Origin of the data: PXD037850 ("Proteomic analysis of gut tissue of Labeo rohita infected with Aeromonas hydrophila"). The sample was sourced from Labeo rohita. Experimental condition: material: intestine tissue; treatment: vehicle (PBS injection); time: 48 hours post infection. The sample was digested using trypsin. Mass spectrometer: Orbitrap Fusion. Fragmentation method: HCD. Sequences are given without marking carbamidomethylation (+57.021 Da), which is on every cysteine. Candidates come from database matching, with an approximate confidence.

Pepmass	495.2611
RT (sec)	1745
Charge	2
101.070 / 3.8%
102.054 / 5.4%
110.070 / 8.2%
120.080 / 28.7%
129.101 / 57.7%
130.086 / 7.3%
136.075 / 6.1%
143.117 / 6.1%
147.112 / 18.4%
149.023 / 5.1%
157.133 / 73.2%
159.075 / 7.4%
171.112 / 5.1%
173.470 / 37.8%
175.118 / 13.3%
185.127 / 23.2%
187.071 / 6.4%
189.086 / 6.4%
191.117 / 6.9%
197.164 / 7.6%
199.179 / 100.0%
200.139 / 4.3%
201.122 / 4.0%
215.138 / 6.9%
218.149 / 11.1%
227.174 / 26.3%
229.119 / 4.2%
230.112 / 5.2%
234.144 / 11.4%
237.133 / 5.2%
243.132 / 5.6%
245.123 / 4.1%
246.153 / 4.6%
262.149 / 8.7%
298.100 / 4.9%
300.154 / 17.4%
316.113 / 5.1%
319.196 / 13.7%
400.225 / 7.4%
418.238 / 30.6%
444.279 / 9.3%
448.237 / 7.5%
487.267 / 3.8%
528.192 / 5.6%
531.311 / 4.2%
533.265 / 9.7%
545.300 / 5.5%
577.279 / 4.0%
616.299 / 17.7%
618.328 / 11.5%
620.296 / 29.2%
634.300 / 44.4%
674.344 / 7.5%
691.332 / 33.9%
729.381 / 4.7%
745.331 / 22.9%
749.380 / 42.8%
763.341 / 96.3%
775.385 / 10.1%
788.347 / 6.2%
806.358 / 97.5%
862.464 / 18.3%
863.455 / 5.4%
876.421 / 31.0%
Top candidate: LLEGEETAK
Confidence: 0.99
Other candidates: none
PTMs: none
Formula: C42H72N10O17
Mass error: -0.0 ppm
Intensity explained: 42%
Bond coverage: 8 of 8
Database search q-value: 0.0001
Assignments:
- 199.179: a2
- 763.341: y7
- 129.101: y1-H2O
- 634.300: y6
- 876.421: y8
- 227.174: b2
- 745.331: y7-H2O
- 147.112: y1
- 300.154: int(LEG)
- 319.196: y3
- 218.149: y2
- 448.237: y4
- 130.086: y1-NH3
- 102.054: Imm-E
- 316.113: int(EGE)
- 298.100: int(EGE-H2O)
- 200.139: y2-H2O
- 577.279: y5
- 201.122: y2-NH3